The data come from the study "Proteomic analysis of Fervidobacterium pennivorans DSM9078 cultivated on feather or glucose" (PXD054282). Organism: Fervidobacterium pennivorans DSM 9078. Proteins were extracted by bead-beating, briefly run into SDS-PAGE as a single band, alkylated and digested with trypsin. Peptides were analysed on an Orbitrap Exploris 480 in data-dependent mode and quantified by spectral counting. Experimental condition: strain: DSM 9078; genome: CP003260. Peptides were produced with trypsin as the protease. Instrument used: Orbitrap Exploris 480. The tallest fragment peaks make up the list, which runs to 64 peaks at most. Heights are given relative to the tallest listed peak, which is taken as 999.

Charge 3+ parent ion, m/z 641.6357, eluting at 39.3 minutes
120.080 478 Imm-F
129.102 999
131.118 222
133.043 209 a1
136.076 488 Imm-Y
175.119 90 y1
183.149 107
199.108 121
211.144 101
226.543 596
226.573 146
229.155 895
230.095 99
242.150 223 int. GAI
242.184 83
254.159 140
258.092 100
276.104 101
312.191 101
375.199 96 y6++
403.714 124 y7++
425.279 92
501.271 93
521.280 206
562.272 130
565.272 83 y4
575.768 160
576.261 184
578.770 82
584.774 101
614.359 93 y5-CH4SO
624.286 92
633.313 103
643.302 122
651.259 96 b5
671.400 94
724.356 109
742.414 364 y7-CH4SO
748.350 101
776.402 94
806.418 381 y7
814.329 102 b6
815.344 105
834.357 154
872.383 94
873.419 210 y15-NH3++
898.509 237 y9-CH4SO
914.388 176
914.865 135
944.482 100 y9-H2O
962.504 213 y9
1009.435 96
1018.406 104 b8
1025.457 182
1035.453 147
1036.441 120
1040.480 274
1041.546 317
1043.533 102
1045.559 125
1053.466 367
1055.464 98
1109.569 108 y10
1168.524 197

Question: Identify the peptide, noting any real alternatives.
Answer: C(cam)KTTC(cam)YFGVGAIDKM(ox)R
Match confidence: 0.98
Alternative assignments: none in contention

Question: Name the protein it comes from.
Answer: Alcohol dehydrogenase, class IV (Ferpe_1767, H9UE77), residues 16 to 31.

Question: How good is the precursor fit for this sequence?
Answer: The computed m/z is 641.6356; the error is therefore +0.2 ppm.

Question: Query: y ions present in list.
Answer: y1, y4, y6, y7, y9 and y10.

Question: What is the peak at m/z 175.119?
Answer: At m/z 175.119 the ion is y1, which denotes the last residue (R), charge 1+.